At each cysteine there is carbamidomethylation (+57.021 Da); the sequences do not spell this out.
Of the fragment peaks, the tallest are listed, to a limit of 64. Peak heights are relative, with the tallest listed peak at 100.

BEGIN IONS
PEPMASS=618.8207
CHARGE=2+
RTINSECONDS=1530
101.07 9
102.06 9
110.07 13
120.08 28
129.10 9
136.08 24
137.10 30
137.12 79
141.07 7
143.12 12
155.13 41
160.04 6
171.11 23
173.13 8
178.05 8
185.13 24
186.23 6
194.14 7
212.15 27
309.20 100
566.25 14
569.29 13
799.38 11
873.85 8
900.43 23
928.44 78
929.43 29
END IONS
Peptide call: VAFER(+10.01)GEEPGK(+8.01)
Chance of being right: 0.99
Modified residues: a heavy SILAC label on R5 and a heavy SILAC label on K11 | Monoisotopic mass: 1235.6265 Da | Precursor mass error: +0.3 ppm | Bonds covered: 5 of 10 | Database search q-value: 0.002 | Residues whose order the peaks leave open: F3-E8
Assignments: 102.06 imm. E; 120.08 imm. F; 137.12 y1-H2O; 143.12 a2; 155.13 y1; 171.11 b2; 194.14 y2-H2O; 212.15 y2; 309.20 y3; 569.29 y10++; 928.44 b8

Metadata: The study looks for host proteins near annexin A3 (ANXA3) in hepatitis C virus-infected hepatoma cells, using BioID2 proximity labeling with SILAC quantification. ANXA3-BioID2 or BioID2-only cells, HCV-infected or uninfected, were biotin-labeled. The sample: organism: Homo sapiens; hepatitis C virus; strain: Huh7.5; material: cell lysate streptavidin pull-down; extract: biotinylated proteins, streptavidin enrichment, in-gel trypsin digest. The digestion used trypsin. Fragmentation: HCD; instrument: Q Exactive.